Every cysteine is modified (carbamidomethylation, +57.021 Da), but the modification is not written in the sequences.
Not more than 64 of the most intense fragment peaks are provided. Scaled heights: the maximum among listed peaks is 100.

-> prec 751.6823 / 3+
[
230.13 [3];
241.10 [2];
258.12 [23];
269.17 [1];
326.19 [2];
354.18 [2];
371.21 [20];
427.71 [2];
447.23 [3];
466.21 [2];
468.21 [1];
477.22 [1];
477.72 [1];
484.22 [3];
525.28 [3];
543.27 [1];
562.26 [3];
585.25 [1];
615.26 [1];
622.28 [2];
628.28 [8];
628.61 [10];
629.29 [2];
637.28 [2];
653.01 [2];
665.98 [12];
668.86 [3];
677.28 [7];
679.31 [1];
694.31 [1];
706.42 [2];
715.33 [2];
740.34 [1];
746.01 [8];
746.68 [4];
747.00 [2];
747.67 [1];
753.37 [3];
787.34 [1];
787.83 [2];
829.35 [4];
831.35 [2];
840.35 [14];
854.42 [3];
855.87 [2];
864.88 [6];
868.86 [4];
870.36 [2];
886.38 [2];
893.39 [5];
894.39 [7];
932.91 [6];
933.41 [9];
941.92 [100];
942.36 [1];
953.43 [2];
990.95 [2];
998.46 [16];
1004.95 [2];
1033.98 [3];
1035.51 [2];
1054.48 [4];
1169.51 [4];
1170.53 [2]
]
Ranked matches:
1. WALPGPMTMVDTLYDDHYK	confident, 99%
PTMs: none
Molecular formula: C103H149N23O30S2
Cleavages seen: 14 of 18
Measured neutral mass: 2252.025 Da
Order not shown by the fragments: P6-M7, M9-V10, H17-K19
Fragment ions:
[
230.13 [3] <a2>;
241.10 [2] <n/a>;
258.12 [23] <b2>;
269.17 [1] <n/a>;
326.19 [2] <n/a>;
354.18 [2] <n/a>;
371.21 [20] <b3>;
427.71 [2] <n/a>;
447.23 [3] <y3>;
466.21 [2] <n/a>;
468.21 [1] <n/a>;
477.22 [1] <y7(2+)>;
477.72 [1] <n/a>;
484.22 [3] <internal PGPMT>;
525.28 [3] <b5>;
543.27 [1] <n/a>;
562.26 [3] <y4>;
585.25 [1] <y9(2+)>;
615.26 [1] <internal PGPMTM>;
622.28 [2] <n/a>;
628.28 [8] <y16(3+)>;
628.61 [10] <y16(3+) isotope>;
629.29 [2] <n/a>;
637.28 [2] <n/a>;
653.01 [2] <n/a>;
665.98 [12] <y17(3+)>;
668.86 [3] <n/a>;
677.28 [7] <y5>;
679.31 [1] <n/a>;
694.31 [1] <n/a>;
706.42 [2] <n/a>;
715.33 [2] <n/a>;
740.34 [1] <n/a>;
746.01 [8] <precursor-NH3(3+)>;
746.68 [4] <n/a>;
747.00 [2] <n/a>;
747.67 [1] <n/a>;
753.37 [3] <b7>;
787.34 [1] <n/a>;
787.83 [2] <n/a>;
829.35 [4] <n/a>;
831.35 [2] <n/a>;
840.35 [14] <y6>;
854.42 [3] <b8>;
855.87 [2] <y14-H2O(2+)>;
864.88 [6] <y14(2+)>;
868.86 [4] <n/a>;
870.36 [2] <n/a>;
886.38 [2] <n/a>;
893.39 [5] <y15(2+)>;
894.39 [7] <n/a>;
932.91 [6] <y16-H2O(2+)>;
933.41 [9] <y16-NH3(2+)>;
941.92 [100] <y16(2+)>;
942.36 [1] <n/a>;
953.43 [2] <y7>;
990.95 [2] <n/a>;
998.46 [16] <y17(2+)>;
1004.95 [2] <n/a>;
1033.98 [3] <y18(2+)>;
1035.51 [2] <n/a>;
1054.48 [4] <y8>;
1169.51 [4] <y9>;
1170.53 [2] <n/a>
]

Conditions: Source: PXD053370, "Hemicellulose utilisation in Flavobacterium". In terms of species, the sample is from Flavobacterium sp. F52. Recorded for this sample: strain: DSM2064 (UW101); material: whole cells; medium: minimal A medium with glucose. Cleaved with trypsin. What were the spectra measured on? Orbitrap Fusion.